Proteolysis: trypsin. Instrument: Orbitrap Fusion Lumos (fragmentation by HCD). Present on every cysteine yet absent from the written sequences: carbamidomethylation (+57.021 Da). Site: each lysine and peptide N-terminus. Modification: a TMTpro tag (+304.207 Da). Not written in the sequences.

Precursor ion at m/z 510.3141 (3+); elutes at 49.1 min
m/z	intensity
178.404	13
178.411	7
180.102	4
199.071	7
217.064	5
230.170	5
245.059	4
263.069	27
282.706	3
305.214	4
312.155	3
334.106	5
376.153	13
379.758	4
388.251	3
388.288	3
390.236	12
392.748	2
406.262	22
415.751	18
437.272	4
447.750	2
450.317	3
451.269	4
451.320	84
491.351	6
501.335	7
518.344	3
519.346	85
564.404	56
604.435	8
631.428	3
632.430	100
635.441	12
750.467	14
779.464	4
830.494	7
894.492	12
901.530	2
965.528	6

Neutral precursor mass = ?
First m/z − 1.00728, then × 3: 1527.920 Da.

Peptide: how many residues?
Number of residues: 8.

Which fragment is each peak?
int M[+15.9949]D 263.069; y2^2+ 282.706; tag ion 305.214; int M[+15.9949]DA 334.106; int LM[+15.9949]D 376.153; b1 406.262; y1 451.320; a2 491.351; b2-18 501.335; b2 519.346; y2 564.404; a3 604.435; b3 632.430; y3 635.441; y4 750.467; b4 779.464; b5-64 830.494; b5 894.492; b6-64 901.530; b6 965.528

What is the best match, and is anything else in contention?
1) TLLM[+15.9949]DALK (prob. 99%)

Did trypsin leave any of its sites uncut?
Zero.